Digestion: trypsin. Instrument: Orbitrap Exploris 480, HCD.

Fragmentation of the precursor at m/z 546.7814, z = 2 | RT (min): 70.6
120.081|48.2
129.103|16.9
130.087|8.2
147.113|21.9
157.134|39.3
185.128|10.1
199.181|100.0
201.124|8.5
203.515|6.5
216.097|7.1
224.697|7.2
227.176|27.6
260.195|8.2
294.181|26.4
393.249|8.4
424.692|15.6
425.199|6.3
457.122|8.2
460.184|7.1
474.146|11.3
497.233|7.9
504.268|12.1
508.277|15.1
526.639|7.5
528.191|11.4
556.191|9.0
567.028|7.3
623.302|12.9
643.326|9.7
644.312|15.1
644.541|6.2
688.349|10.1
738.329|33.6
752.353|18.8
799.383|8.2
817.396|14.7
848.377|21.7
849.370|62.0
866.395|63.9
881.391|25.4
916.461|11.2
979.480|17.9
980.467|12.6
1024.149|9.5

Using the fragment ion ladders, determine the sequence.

Neutral precursor mass: 1091.548 Da, from m/z 546.7814 at charge 2+.

y ladder as read from the C-terminus, with water plus a proton (19.018) as the base:
y1 147.113: +128.095 = K
y2 294.181: +147.068 = F
y3 393.249: +99.068 = V
y4 508.277: +115.028 = D
y5 623.302: +115.025 = D
y6 738.329: +115.027 = D
y7 866.395: +128.066 = Q
y8 979.480: +113.085 = L/I
Final y -> MH+: 113.08 = L/I

b series, N-terminal end first, starting from the mass of a proton (1.007):
b2 227.176: +226.169 = a mass that would fit L/I + L/I
b(n) 799.383: +572.207 = an unresolved gap
From the final b ion to the full peptide (MH+, water subtracted): 275.16 = a gap (could be F + K, in either order)

The peptide assignment is LLQDDDVFK, for which the calculated mass is 1091.550 Da. These steps cannot tell L from I.

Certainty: 99%
Labelled peaks:
147.113,y1 +K
294.181,y2 +F
393.249,y3 +V
508.277,y4 +D
623.302,y5 +D
738.329,y6 +D
866.395,y7 +Q
979.480,y8 +L
227.176,b2 +LL
799.383,b7
129.103,y1-H2O
130.087,y1-NH3
848.377,y7-H2O
849.370,y7-NH3
424.692,y7-H2O(2+)
199.181,a2
474.146,int. QDDD
120.081,immonium F